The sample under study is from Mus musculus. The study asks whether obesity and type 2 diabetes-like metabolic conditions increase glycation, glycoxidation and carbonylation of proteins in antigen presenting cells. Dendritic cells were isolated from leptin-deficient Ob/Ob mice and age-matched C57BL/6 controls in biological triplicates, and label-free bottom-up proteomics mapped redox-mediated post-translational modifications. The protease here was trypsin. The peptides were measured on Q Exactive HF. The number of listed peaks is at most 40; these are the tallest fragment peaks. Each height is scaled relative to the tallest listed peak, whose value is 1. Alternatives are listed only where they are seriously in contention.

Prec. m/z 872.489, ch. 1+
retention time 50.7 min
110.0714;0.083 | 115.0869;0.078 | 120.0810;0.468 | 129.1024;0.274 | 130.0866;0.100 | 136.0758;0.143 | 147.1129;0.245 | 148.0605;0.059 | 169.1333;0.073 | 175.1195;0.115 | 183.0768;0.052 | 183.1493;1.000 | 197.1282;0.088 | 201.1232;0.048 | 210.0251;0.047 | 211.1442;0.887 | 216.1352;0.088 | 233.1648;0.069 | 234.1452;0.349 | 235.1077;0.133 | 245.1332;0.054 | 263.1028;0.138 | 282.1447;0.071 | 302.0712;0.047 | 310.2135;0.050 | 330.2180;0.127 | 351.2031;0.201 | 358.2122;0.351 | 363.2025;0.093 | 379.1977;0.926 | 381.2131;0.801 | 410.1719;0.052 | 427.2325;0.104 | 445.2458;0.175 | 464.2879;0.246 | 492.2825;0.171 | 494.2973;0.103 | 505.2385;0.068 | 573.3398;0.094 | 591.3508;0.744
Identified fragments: 120.0810 is imm. F; 129.1024 is y_1-H2O; 147.1129 is y_1; 169.1333 is int(VP-CO); 183.0768 is b_2; 183.1493 is int(PL-CO); 197.1282 is int(VP); 211.1442 is int(PL); 216.1352 is y_2-H2O; 234.1452 is y_2; 235.1077 is int(FS); 282.1447 is b_3; 310.2135 is int(VPL); 351.2031 is a_4; 358.2122 is int(PLF); 363.2025 is y_3-H2O; 379.1977 is b_4; 381.2131 is y_3; 445.2458 is int(PLFS); 464.2879 is a_5; 492.2825 is b_5; 494.2973 is y_4; 573.3398 is y_5-H2O; 591.3508 is y_5
Top candidate: [Gln->pyro-Glu]-QAVPLFSK [99%]
Elemental formula: C42H65N9O11 | Theoretical neutral mass: 871.4804 Da | Intensity explained: 85% | Protein: Apoptosis inhibitor 5 (Api5, O35841) | Residues: 244-251 | Protein's organism: Mus musculus | Order not shown by the fragments: Q1-A2